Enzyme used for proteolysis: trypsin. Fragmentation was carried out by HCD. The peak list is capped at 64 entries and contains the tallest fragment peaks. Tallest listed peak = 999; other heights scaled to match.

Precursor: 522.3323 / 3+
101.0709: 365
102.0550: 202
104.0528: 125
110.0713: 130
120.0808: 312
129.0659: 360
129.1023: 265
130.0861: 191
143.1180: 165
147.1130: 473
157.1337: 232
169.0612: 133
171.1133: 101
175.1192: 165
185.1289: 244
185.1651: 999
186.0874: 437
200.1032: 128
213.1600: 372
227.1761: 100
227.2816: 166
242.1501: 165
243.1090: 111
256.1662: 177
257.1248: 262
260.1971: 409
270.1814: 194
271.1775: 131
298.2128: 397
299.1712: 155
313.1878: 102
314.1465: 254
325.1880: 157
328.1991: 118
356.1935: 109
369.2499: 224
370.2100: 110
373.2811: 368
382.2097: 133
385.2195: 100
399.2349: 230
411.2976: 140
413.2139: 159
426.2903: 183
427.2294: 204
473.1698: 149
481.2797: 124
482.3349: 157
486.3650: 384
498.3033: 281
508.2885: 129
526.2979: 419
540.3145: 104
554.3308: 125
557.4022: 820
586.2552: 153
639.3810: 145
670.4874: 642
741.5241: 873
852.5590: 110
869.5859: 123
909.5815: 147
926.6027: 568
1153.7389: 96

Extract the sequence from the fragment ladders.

The uncharged mass of the precursor at m/z 522.3323 (3+) is 1563.975 Da.

y-ion series, C-terminus onward, starting at 19.018 (water plus a proton):
y1 147.1130: +128.0952 = K
y2 260.1971: +113.0841 = L/I
y3 373.2811: +113.0840 = L/I
y4 486.3650: +113.0839 = L/I
y5 557.4022: +71.0372 = A
y6 670.4874: +113.0852 = L/I
y7 741.5241: +71.0367 = A
y8 869.5859: +128.0618 = Q
y9 926.6027: +57.0168 = G
y(n) 1153.7389: +227.1362 = a gap that could be A + R, or L/I + N, or Q + V
Taking the last y ion from MH+ leaves 411.24 = unidentified residues

b series, N-terminal end first, starting from the mass of a proton (1.007):
b2 213.1600: +212.1527 = a gap that could be L/I + V
b3 270.1814: +57.0214 = G
b(n) 526.2979: +256.1165 = maybe Q + Q
b(n) 639.3810: +113.0831 = L/I

From b 270.1814, y 1153.7389 and the neutral mass: 142.07 = maybe A + A
From b 526.2979, y 1153.7389 and the neutral mass: 114.05 = maybe N, or G + G

Together the steps give {212.1527}G{142.07}{114.05}LGQALALLLK, with each open stretch written as its mass. Mass does not tell L from I, so L stands for either.

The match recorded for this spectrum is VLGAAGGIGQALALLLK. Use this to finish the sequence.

212.1527 Da is VL, whose residues add up to 212.152.
142.07 Da is AA, whose residues add up to 142.074.
114.05 Da is GG, whose residues add up to 114.043.
Its calculated mass is 1563.971 Da, and the precursor gives 1563.975.

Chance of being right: 99%
Ions assigned: 185.1651 = a2, 741.5241 = y7, 557.4022 = y5, 670.4874 = y6, 926.6027 = y9, 147.1130 = y1, 186.0874 = int(GQ), 526.2979 = b7, 260.1971 = y2, 298.2128 = int(LAL), 486.3650 = y4, 213.1600 = b2, 373.2811 = y3, 101.0709 = imm. Q, 129.0659 = int(GA), 498.3033 = a7, 129.1023 = y1-H2O, 257.1248 = int(GQA), 185.1289 = int(AL), 157.1337 = int(AL-CO), 369.2499 = int(ALAL), 270.1814 = b3, 130.0861 = y1-NH3, 256.1662 = int(ALA), 143.1180 = int(LG-CO), 242.1501 = int(LGA), 299.1712 = int(IGQ), 909.5815 = y9-NH3, 639.3810 = b8, 411.2976 = int(LALL), 508.2885 = b7-H2O, 200.1032 = int(QA), 869.5859 = y8, 852.5590 = y8-NH3, 370.2100 = int(IGQA), 356.1935 = int(GIGQ), 313.1878 = int(QAL), 171.1133 = int(LG), 227.1761 = int(LL), 1153.7389 = y12